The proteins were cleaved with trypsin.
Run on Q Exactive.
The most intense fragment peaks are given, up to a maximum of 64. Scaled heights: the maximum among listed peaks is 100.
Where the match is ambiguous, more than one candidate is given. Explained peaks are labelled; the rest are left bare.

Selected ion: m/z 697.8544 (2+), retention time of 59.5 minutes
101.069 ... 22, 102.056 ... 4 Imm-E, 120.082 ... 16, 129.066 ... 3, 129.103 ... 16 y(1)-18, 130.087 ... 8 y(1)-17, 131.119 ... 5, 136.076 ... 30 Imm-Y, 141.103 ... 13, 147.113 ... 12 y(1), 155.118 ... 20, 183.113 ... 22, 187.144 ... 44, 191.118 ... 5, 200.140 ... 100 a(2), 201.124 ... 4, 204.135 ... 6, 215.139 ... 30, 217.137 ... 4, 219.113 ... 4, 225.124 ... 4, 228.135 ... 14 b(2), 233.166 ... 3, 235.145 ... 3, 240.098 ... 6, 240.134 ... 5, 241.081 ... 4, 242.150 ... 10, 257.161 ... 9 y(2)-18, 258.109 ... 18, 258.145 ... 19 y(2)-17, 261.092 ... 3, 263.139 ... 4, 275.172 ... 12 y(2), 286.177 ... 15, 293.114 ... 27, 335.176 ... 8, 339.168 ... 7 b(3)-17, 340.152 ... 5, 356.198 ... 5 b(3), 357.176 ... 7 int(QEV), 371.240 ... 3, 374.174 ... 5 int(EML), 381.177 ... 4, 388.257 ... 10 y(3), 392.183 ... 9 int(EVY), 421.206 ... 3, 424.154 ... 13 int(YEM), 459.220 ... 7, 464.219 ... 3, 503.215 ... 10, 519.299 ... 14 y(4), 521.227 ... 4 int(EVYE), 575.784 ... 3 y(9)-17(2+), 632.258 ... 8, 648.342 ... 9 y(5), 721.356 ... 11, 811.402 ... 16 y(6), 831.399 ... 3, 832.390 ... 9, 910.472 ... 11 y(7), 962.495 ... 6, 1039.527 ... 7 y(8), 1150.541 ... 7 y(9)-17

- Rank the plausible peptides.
  1. NIQEVYEMLQK	almost certain, 99%
Further peaks fit a co-eluting peptide: TLAFIQGSLEMGK, charge 2, m/z 697.87; its peaks: 204.135 (y(2)), 215.139 (b(2)), 286.177 (b(3)), 335.176 (y(3)), 464.219 (y(4)), 721.356 (y(7)), 962.495 (y(9))